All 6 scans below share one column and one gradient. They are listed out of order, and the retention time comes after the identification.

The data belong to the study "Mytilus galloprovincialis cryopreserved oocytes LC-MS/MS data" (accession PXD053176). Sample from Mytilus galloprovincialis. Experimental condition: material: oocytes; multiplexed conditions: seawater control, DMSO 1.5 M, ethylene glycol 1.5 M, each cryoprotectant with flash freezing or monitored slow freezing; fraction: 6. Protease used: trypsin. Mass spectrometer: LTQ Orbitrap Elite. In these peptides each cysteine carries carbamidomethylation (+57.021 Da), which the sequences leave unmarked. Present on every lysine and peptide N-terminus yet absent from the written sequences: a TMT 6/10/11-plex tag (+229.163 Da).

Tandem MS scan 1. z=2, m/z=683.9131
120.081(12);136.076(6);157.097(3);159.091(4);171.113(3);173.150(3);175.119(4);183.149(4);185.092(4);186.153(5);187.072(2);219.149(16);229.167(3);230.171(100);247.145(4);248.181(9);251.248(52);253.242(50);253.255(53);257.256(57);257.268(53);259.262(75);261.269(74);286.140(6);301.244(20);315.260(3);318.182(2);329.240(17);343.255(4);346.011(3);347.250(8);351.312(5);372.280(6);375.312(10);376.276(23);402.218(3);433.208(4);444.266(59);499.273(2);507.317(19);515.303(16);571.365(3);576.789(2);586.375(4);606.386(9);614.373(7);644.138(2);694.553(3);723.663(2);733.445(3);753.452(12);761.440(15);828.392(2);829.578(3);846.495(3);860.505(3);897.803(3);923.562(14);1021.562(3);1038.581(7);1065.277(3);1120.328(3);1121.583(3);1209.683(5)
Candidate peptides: {"VN[Deamidated]AVFVMK": "99%"}
Labelled peaks: 376.276 is y1 +K, 507.317 is y2 +M, 606.386 is y3 +V, 753.452 is y4 +F, 923.562 is y6 +AV, 1038.581 is y7 +N[Deamidated], 329.240 is b1 +V, 444.266 is b2 +N[Deamidated], 515.303 is b3 +A, 614.373 is b4 +V, 761.440 is b5 +F, 860.505 is b6 +V, 1021.562 is y7-NH3, 301.244 is a1, 586.375 is a4, 733.445 is a5, 286.140 is internal-N[Deamidated]AV, 318.182 is internal-AVF, 433.208 is internal-N[Deamidated]AVF, 120.081 is F immonium, 230.171 is intact tag
Retention time: 132.2 min

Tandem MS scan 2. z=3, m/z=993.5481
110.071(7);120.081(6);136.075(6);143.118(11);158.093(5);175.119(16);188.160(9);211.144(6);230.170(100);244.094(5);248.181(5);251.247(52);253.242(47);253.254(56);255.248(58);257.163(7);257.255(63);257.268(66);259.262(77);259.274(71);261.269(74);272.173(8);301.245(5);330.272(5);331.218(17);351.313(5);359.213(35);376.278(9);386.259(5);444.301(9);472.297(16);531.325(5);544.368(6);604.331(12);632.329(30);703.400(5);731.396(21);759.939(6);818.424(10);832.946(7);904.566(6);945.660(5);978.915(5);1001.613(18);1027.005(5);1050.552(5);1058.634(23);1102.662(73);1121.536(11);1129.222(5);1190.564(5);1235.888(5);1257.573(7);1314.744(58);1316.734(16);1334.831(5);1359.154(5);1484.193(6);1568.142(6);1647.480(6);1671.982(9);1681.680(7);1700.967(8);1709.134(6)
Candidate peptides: {"EICVSTSDSVKPDTPLLFSGLVR": "99%"}
Labelled peaks: 175.119 is y1 +R, 531.325 is y5, 904.566 is y8 +LLF, 1001.613 is y9 +P, 1102.662 is y10 +T, 1314.744 is y12 +PD, 359.213 is b1 +E, 472.297 is b2 +I, 632.329 is b3 +C, 731.396 is b4 +V, 818.424 is b5 +S, 1121.536 is b8 +TSD, 832.946 is b11++ +SVK, 158.093 is y1-NH3, 257.163 is y2-NH3, 1190.564 is b9-H2O, 331.218 is a1, 604.331 is a3, 703.400 is a4, 544.368 is internal-SVK, 120.081 is F immonium, 230.170 is intact tag
Retention time: 158.3 min

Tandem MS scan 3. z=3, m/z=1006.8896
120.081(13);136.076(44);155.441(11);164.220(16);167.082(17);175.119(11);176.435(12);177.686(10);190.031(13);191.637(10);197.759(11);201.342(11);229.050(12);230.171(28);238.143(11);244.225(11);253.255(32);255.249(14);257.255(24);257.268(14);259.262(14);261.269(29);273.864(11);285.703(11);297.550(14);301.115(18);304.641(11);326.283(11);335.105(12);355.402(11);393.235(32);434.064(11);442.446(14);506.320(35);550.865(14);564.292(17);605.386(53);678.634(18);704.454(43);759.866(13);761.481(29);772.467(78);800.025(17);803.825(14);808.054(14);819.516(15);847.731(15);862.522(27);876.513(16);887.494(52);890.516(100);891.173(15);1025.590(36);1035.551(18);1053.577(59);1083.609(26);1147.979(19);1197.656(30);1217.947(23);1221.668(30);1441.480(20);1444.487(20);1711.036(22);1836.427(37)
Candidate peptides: {"YIVVGEYPAPSLFGVNPVN[Deamidated]GQVSIIR": "99%"}
Labelled peaks: 175.119 is y1 +R, 772.467 is y7, 887.494 is y8 +N[Deamidated], 1083.609 is y10 +PV, 1197.656 is y11 +N, 393.235 is b1 +Y, 506.320 is b2 +I, 605.386 is b3 +V, 704.454 is b4 +V, 761.481 is b5 +G, 890.516 is b6 +E, 1053.577 is b7 +Y, 1221.668 is b9 +PA, 862.522 is a6, 1025.590 is a7, 301.115 is internal-N[Deamidated]GQ, 120.081 is F immonium, 136.076 is Y immonium, 230.171 is intact tag
Retention time: 195.6 min

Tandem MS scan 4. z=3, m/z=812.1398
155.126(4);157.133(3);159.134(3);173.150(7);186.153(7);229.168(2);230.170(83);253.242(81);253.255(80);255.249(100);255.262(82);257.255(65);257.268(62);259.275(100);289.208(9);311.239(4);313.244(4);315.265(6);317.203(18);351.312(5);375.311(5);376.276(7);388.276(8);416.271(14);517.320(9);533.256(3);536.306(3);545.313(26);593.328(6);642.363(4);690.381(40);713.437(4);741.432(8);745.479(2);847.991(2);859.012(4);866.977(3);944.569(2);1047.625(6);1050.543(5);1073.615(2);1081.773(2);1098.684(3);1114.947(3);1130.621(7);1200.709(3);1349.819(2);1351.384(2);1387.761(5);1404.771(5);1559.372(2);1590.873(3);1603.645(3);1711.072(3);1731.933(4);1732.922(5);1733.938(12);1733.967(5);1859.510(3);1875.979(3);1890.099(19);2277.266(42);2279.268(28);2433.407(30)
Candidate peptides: {"SVEPVKECKPGCK": "99%"}
Labelled peaks: 376.276 is y1 +K, 536.306 is y2 +C, 593.328 is y3 +G, 690.381 is y4 +P, 1047.625 is y5 +K, 1890.099 is y10, 317.203 is b1 +S, 416.271 is b2 +V, 545.313 is b3 +E, 642.363 is b4 +P, 741.432 is b5 +V, 1098.684 is b6 +K, 1387.761 is b8 +EC, 289.208 is a1, 388.276 is a2, 517.320 is a3, 713.437 is a5, 230.170 is intact tag
Retention time: 74.3 min

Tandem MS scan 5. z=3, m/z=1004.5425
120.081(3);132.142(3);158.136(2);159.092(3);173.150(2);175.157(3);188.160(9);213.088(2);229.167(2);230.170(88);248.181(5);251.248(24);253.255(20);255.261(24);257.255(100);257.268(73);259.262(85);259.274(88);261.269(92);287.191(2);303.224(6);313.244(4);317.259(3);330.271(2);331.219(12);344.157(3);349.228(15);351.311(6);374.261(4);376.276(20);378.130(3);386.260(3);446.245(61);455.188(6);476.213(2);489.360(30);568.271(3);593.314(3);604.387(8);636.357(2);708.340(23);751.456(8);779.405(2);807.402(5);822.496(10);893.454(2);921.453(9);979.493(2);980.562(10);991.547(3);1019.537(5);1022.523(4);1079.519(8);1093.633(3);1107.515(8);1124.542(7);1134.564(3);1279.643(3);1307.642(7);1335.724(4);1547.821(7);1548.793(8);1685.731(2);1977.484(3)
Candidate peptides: {"TN[Deamidated]FDVNWKPDNQISAAFDLK": "99%"}
Labelled peaks: 376.276 is y1 +K, 489.360 is y2 +L, 604.387 is y3 +D, 751.456 is y4 +F, 822.496 is y5 +A, 980.562 is y7 +SA, 1547.821 is y12, 331.219 is b1 +T, 446.245 is b2 +N[Deamidated], 593.314 is b3 +F, 708.340 is b4 +D, 807.402 is b5 +V, 921.453 is b6 +N, 303.224 is a1, 893.454 is a6, 378.130 is internal-N[Deamidated]FD, 455.188 is internal-PDNQ, 476.213 is internal-FDVN, 568.271 is internal-PDNQI, 120.081 is F immonium, 159.092 is W immonium, 230.170 is intact tag
Retention time: 168.6 min

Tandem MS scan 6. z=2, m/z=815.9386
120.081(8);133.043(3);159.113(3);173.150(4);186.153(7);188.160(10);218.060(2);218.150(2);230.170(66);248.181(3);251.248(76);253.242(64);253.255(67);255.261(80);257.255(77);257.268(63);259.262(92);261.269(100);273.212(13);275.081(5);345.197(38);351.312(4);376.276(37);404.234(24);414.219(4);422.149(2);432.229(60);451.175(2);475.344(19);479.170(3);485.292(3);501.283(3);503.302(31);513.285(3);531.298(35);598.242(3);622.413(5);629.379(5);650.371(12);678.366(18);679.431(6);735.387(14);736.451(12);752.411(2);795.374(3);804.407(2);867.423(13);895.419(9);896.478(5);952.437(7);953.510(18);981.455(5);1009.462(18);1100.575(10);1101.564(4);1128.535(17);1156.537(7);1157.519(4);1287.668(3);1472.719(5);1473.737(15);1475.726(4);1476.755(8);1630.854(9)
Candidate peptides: {"DSVFGCGGFVK": "99%"}
Labelled peaks: 376.276 is y1 +K, 475.344 is y2 +V, 622.413 is y3 +F, 679.431 is y4 +G, 736.451 is y5 +G, 896.478 is y6 +C, 953.510 is y7 +G, 1100.575 is y8 +F, 345.197 is b1 +D, 432.229 is b2 +S, 531.298 is b3 +V, 678.366 is b4 +F, 735.387 is b5 +G, 895.419 is b6 +C, 952.437 is b7 +G, 1009.462 is b8 +G, 1156.537 is b9 +F, 414.219 is b2-H2O, 513.285 is b3-H2O, 404.234 is a2, 503.302 is a3, 650.371 is a4, 867.423 is a6, 1128.535 is a9, 275.081 is internal-GCG, 422.149 is internal-FGCG, 120.081 is F immonium, 133.043 is C(cam) immonium, 230.170 is intact tag
Retention time: 126.4 min